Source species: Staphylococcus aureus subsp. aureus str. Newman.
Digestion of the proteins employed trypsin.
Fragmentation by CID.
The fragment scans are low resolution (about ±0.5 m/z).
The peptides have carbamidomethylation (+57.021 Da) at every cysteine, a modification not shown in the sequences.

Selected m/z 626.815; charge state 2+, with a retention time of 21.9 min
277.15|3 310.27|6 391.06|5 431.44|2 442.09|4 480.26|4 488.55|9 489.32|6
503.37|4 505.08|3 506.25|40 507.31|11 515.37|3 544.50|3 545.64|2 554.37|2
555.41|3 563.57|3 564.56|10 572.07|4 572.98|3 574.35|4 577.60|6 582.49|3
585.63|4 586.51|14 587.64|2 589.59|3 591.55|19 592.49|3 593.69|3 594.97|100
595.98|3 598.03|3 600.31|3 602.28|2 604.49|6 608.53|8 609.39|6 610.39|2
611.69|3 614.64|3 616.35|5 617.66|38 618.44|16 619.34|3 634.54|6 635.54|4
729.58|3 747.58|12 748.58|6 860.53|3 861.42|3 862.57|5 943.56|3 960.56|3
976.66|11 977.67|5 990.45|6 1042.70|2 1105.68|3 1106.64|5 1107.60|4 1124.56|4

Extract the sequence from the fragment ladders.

With m/z 626.815 and charge 2+, the precursor has a neutral mass of 1251.615 Da.

y ions, from the C-terminus, starting at water plus a proton (19.018):
y2 310.27: +291.25 = a gap that may be C(+57.02) + M, or K/Q + Y (this step gives no order)
y 634.54: +324.27 = an unresolved gap
y 747.58: +113.04 = L/I
y 862.57: +114.99 = D
y 976.66: +114.09 = N
y 1105.68: +129.02 = E
How far from the last y ion to MH+? 146.94 = tentatively F, or M(+15.99)

b ions read from the N-terminal end; the starting point is a proton (1.007):
b2 277.15: +276.14 = a gap that may be E + F, or E + M(+15.99), or L/I + Y (this step gives no order)
b4 506.25: +229.10 = a gap that may be D + N, or K/Q + T (this step gives no order)
b5 619.34: +113.09 = L/I
b 943.56: +324.22 = an unresolved gap
b 1106.64: +163.08 = Y
From the last b ion up to MH+ less water: 127.97 = K/Q

Putting the steps together: (146.94 Da)ENDL(324.22 Da)Y(K/Q). This is not a full sequence. Read L as L or I.

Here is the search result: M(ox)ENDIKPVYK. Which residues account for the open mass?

M(ox) accounts for the 146.94 gap (calc. 147.035).
KPV accounts for the 324.22 gap (calc. 324.216).
The whole peptide comes to 1251.617 Da, against 1251.615 measured.

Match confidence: 99%
Labelled peaks: 310.27 y2, 634.54 y5, 747.58 y6, 862.57 y7, 976.66 y8, 1105.68 y9, 277.15 b2, 506.25 b4, 619.34 b5, 943.56 b8, 1106.64 b9, 602.28 b5-17, 617.66 prec-18(2+), 507.31 b4+i, 748.58 y6+i, 977.67 y8+i, 1107.60 b9+i